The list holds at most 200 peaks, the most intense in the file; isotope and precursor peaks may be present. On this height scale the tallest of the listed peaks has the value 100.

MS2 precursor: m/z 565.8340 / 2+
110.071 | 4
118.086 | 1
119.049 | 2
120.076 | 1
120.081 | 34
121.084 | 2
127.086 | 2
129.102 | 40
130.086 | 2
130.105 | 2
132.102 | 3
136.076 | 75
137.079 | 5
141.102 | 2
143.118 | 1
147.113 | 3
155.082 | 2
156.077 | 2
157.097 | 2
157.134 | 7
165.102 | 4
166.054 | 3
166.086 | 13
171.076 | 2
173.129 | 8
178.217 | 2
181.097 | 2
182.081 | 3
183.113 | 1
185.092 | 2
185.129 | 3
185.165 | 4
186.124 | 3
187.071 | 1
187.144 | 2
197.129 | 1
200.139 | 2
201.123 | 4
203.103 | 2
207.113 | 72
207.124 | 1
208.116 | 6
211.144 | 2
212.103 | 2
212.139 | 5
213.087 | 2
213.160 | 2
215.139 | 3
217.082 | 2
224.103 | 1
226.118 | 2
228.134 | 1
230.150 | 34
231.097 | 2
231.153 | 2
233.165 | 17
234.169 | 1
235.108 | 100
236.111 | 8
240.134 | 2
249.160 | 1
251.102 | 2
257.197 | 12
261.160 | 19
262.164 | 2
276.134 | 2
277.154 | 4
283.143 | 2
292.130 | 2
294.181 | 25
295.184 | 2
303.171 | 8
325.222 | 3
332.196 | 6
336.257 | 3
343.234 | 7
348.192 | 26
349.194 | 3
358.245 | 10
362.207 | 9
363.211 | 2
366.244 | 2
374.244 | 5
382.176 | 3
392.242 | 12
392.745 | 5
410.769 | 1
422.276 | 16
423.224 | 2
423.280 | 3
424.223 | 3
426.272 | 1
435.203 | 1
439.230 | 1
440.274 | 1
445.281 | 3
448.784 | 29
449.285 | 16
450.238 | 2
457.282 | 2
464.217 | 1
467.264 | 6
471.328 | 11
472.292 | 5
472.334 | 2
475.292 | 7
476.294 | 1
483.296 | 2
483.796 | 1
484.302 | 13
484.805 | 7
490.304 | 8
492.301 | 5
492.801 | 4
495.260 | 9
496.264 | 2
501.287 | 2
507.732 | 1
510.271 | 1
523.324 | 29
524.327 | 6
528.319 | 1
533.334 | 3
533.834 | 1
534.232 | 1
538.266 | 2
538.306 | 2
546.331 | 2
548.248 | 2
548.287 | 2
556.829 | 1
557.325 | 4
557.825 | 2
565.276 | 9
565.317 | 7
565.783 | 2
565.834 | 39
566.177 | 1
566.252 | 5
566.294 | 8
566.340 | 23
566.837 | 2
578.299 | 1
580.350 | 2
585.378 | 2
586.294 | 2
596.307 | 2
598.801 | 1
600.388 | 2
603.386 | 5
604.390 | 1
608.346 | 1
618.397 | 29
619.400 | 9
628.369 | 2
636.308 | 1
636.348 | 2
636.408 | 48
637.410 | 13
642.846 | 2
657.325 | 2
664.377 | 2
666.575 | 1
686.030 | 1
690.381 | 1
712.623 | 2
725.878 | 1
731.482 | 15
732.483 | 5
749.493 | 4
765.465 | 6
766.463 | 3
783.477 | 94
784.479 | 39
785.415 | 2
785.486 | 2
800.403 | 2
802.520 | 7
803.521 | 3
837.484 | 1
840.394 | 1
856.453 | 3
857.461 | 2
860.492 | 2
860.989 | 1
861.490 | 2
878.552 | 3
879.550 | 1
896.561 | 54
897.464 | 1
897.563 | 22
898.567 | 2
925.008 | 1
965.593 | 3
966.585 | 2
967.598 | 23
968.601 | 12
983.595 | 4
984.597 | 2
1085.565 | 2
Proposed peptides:
1. YAIFLTKKF: confident
Modifications: none | Elemental formula: C58H87N11O12 | Calculated mass: 1129.6536 Da | Precursor error: -0.1 ppm | Intensity explained: 76% | Backbone bonds with an ion: 8 of 8 | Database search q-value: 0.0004 | Protein: Protein AMBP (AMBP, P02760) | Position in protein: 130-138
Peak annotations:
235.108 b(2)
783.477 y(6)
136.076 immonium Y
207.113 a(2)
896.561 y(7)
636.408 y(5)
565.834 precursor 2+
784.479 y(6) iso1
120.081 immonium F
230.150 int TK
448.784 y(7) 2+
618.397 y(5)-H2O
523.324 y(4)
348.192 b(3)
294.181 y(2)
967.598 y(8)
897.563 y(7) iso1
261.160 int IF
233.165 int IF-CO
449.285 y(7) 2+ iso1
422.276 y(3)
484.302 y(8) 2+
166.086 y(1)
637.410 y(5) iso1
968.601 y(8) iso1
257.197 int KK
392.242 y(6) 2+
471.328 int LTKK
358.245 int TKK
619.400 y(5)-H2O iso1
362.207 int FLT
495.260 b(4)
236.111 b(2) iso1
490.304 int FLTK
484.805 y(8) 2+ iso1
343.234 int LTK
157.134 int AI-CO
475.292 y(8)-H2O 2+
467.264 a(4)
524.327 y(4) iso1
208.116 a(2) iso1
332.196 int AIF
765.465 y(6)-H2O
212.139 int TK-H2O
137.079 immonium Y iso1
392.745 y(6) 2+ iso1
374.244 int IFL
277.154 y(2)-NH3
557.325 precursor-NH3 2+
349.194 b(3) iso1
185.129 int AI
325.222 int LTK-H2O
878.552 y(7)-H2O
445.281 int AIFL
423.280 y(3) iso1
215.139 int LT
766.463 y(6)-H2O iso1
496.264 b(4) iso1
580.350 a(5)
295.184 y(2) iso1
121.084 immonium F iso1
231.153 int TK iso1
472.334 int LTKK iso1
483.296 b(8) 2+
262.164 int IF iso1
187.144 int LT-CO
363.211 int FLT iso1
557.825 precursor-NH3 2+ iso1
898.567 y(7) iso2
785.486 y(6) iso2
879.550 y(7)-H2O iso1
197.129 int LT-H2O
483.796 b(8) 2+ iso1
556.829 precursor-H2O 2+
234.169 int IF-CO iso1
608.346 b(5)
440.274 y(7)-NH3 2+
837.484 b(7)

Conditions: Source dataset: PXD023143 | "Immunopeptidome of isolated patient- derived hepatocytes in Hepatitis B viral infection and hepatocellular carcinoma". Species of origin: Homo sapiens. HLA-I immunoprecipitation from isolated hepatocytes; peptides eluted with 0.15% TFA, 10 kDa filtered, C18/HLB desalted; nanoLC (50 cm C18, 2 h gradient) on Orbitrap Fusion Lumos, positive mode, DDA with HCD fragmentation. Sample details: extract: HLA-I bound peptides (immunoprecipitation). The analysis was done without digesting the sample with a protease. Run on Orbitrap Fusion Lumos, fragmented with HCD.